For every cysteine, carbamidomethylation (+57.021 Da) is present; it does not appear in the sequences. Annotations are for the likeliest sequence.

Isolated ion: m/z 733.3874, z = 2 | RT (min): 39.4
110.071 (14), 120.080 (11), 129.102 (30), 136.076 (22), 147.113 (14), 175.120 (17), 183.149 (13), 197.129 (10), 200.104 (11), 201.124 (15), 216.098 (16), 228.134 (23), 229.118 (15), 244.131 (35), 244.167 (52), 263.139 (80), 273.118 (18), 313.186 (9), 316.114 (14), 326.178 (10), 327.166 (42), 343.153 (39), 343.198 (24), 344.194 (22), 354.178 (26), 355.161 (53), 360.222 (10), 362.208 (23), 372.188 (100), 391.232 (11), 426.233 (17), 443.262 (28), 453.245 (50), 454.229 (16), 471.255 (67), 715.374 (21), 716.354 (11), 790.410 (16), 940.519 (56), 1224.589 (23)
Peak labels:
mz,ion
1224.589,y10+
136.076,imm(Y)
175.120,y1+
790.410,y6+
120.080,imm(F)
Peptide candidates:
  KLYGDVPFIEER (highly likely, 90%)
Mods: none
Calculated mass: 1464.7613 Da
Mass error: -0.7 ppm
Intensity explained: 8%
Protein: CTP synthase 2 (CTPS2, Q1RMS2)
Measured neutral mass: 1464.760 Da
Stretches of unproven order: K1-L2, Y3-V6, P7-E11

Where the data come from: Source organism: Bos taurus. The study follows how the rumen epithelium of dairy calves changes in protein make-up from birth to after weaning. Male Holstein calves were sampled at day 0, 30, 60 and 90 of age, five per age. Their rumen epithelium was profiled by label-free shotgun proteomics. Sample conditions: strain: Holstein; material: rumen epithelium. Digested with trypsin. Instrument used: Q Exactive HF. Fragmentation used: HCD.